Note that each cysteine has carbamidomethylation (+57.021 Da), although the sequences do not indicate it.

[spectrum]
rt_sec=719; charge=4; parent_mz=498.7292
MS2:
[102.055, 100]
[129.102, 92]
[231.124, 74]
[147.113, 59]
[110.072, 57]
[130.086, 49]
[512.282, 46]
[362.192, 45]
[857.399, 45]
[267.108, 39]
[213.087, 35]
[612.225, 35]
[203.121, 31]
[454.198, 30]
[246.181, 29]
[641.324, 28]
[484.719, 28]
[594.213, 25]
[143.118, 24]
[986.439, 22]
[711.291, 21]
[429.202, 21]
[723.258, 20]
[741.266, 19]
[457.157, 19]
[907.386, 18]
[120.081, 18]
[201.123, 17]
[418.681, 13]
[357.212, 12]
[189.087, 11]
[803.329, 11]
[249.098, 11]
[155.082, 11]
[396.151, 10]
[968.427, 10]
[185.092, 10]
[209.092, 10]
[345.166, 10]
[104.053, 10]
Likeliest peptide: NKHPDEDAVESEEHEVK
Confidence: 0.99
Other candidates: nothing close
Formula: C82H126N24O34
Mass error: +0.4 ppm
Bonds covered: 8 of 16
Matched peaks: 102.055 = imm(E), 110.072 = imm(H), 129.102 = y(1)-H2O, 130.086 = y(1)-NH3, 147.113 = y(1), 185.092 = int(PD-CO), 213.087 = int(PD), 246.181 = y(2), 249.098 = int(EH-H2O), 267.108 = int(EH), 357.212 = y(3)-H2O, 362.192 = b(3)-H2O, 396.151 = int(EEH), 418.681 = b(7)^2, 429.202 = y(7)^2, 454.198 = b(8)^2, 457.157 = int(PDED), 484.719 = y(8)-H2O^2, 512.282 = y(4), 641.324 = y(5), 857.399 = y(7), 907.386 = b(8), 968.427 = y(8)-H2O, 986.439 = y(8)

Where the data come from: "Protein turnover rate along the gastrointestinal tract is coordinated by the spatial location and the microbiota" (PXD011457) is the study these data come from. Sample species: Mus musculus. Sample details: fraction: SAX fraction pH 3. Digestion was done with trypsin. Precursor fragmentation: HCD.